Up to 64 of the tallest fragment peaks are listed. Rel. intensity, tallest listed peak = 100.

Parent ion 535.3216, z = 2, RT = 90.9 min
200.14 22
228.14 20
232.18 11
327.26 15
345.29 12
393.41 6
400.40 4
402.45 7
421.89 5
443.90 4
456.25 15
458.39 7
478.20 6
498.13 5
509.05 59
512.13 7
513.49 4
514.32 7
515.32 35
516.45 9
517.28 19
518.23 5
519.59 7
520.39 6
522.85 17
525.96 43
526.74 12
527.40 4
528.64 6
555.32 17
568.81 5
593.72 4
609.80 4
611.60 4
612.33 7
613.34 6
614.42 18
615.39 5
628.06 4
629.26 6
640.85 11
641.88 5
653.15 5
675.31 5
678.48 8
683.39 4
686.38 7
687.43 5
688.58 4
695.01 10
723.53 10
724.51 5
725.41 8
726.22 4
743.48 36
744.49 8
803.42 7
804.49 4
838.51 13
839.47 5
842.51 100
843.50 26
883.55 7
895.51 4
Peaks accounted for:
* 232.18 = y2+
* 345.29 = y3+
* 458.39 = y4+
* 515.32 = y5+
* 614.42 = y6+
* 743.48 = y7+
* 842.51 = y8+
* 228.14 = b2+
* 327.26 = b3+
* 456.25 = b4+
* 555.32 = b5+
* 612.33 = b6+
* 725.41 = b7+
* 838.51 = b8+
* 895.51 = b9+
* 200.14 = a2+
* 525.96 = p-H2O++
* 516.45 = y5+ 13C
* 615.39 = y6+ 13C
* 726.22 = b7+ 13C
* 744.49 = y7+ 13C
* 839.47 = b8+ 13C
* 843.50 = y8+ 13C
Plausible peptides:
  NIVEVGILGR	confident
Chemical formula: C47H84N14O14
Calculated mass: 1068.6291 Da
Precursor error: -0.5 ppm
Intensity explained: 58%
Bonds covered: 8 of 9
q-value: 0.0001
Neutral mass: 1068.629 Da

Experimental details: organism=Magallana gigas. Sample conditions: material: gill mitochondria; extract: phosphoprotein-enriched mitochondrial proteins. Enzyme used for proteolysis: trypsin. Fragmented by CID. Fragment masses are of low resolution, good to about 0.5 m/z.